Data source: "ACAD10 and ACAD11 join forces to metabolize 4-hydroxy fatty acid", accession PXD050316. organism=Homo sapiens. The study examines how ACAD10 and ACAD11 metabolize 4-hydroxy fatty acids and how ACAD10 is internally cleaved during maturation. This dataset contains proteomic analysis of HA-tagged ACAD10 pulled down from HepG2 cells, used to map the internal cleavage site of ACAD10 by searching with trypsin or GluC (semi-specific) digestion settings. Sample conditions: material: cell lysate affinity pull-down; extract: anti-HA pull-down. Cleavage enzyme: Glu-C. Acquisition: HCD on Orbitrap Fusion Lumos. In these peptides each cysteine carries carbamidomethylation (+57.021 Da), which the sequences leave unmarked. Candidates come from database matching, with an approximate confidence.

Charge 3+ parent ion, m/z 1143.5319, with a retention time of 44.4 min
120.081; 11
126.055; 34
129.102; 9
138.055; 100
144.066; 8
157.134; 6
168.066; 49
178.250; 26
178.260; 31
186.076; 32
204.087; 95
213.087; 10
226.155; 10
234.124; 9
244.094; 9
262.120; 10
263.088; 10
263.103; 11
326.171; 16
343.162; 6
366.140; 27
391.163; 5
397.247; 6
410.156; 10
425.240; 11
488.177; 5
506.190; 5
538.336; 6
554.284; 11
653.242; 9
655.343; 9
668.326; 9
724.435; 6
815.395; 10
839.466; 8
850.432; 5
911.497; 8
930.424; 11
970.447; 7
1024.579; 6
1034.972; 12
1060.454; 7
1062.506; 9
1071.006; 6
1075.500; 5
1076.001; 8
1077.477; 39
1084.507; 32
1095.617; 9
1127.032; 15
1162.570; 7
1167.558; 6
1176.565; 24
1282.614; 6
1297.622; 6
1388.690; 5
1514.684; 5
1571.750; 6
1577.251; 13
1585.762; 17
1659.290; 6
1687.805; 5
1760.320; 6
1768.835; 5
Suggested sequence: ALPKQSVDGKAPLATGEDDDDEVPDLVENFDE [90%]
Modified residues: none; Share of listed intensity explained: 26%; Organism: Homo sapiens; Neutral mass: 3427.574 Da
Peak labels: 263.088 -> y2, 410.156 -> y3, 653.242 -> y5, 1077.477 -> y9, 538.336 -> b5, 724.435 -> b7, 839.466 -> b8, 1024.579 -> b10, 1095.617 -> b11, 1062.506 -> b21^2, 1127.032 -> b22^2, 1282.614 -> b25^2, 1388.690 -> b27^2, 506.190 -> y4-H2O, 1060.454 -> y9-NH3, 1167.558 -> b23-H2O^2, 157.134 -> a2, 326.171 -> internal EVP, 343.162 -> internal VEN, 391.163 -> internal ENF, 425.240 -> internal VPDL, 554.284 -> internal PDLVE, 655.343 -> internal PKQSVD, 668.326 -> internal PDLVEN, 120.081 -> imm. F